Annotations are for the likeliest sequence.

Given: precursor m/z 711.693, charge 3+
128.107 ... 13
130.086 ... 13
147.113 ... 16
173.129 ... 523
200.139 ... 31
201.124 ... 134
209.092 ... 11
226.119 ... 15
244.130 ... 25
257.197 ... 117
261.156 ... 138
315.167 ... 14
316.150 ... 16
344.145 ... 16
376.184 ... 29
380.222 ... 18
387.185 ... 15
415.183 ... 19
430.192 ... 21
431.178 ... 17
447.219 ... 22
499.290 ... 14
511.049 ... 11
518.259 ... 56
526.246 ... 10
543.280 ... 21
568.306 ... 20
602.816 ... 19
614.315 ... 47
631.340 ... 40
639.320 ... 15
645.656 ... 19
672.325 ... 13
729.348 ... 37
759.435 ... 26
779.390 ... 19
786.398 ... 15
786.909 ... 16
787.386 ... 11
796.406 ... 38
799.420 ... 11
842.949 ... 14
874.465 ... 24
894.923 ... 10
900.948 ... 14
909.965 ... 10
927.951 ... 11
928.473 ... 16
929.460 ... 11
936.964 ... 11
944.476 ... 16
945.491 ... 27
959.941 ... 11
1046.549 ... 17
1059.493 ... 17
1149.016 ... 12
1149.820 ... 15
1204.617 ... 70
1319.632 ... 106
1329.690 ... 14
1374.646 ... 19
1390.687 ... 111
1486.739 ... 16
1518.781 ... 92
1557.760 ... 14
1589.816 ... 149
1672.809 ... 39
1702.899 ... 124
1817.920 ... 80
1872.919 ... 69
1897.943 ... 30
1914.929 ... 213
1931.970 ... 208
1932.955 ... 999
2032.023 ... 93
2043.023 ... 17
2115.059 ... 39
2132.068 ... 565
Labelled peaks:
- y1, 147.113
- y2, 261.156
- y16^2, 909.965
- y17, 1932.955
- b2, 201.124
- b3, 315.167
- b4, 430.192
- b5, 543.280
- b12, 1329.690
- b17, 1872.919
- b17^2, 936.964
- y1-17, 130.086
- y2-17, 244.130
- y14-17^2, 787.386
- y16-18^2, 900.948
- y17-18, 1914.929
- b5-17, 526.246
- b17-18^2, 927.951
- a2, 173.129
Proposed peptide: SLNDLVKNEKMGTAENQNK
Conf.: 0.90
Mods: none
Molecular formula: C87H149N27O33S
Monoisotopic mass: 2132.0532 Da
Bond coverage: 7 of 18
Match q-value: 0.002
Order not fixed by the main ion series: S1-L2, V6-G12, T13-Q17

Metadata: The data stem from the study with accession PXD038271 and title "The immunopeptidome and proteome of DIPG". The analysed material came from Homo sapiens. Protease treatment was omitted before the peptides were measured.